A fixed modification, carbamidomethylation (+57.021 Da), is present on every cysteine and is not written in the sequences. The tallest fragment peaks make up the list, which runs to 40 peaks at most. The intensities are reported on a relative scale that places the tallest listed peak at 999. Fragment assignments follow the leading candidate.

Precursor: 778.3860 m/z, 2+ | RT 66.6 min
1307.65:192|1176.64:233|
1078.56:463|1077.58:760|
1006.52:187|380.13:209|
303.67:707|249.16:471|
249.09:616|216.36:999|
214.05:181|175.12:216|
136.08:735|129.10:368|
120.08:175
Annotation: immonium Y at 136.08, y1+ at 175.12, b2+ at 249.09, b3+ at 380.13, y8+ at 1006.52, y9+ at 1077.58, y10+ at 1176.64
Proposed peptide: TM[Oxidation]MVAQQLYEGIR 85%
Mods: oxidation on M2
Error: +2.6 ppm
Share of listed intensity explained: 45%
Bond coverage: 5 of 12
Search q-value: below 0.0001
Organism: Streptococcus mutans
Neutral mass: 1554.757 Da
Order taken from the database: T1-M2, Q6-I12

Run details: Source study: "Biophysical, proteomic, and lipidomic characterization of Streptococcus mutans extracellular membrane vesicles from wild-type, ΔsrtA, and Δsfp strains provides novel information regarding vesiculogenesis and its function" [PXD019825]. The analysed material came from Streptococcus mutans serotype C. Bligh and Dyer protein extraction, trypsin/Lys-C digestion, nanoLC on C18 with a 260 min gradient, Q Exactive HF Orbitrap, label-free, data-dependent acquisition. Recorded for this sample: material: cytoplasmic membrane; medium: Terleckyj defined medium; genotype: wild type. Proteins were digested with trypsin. Instrument used: Q Exactive HF.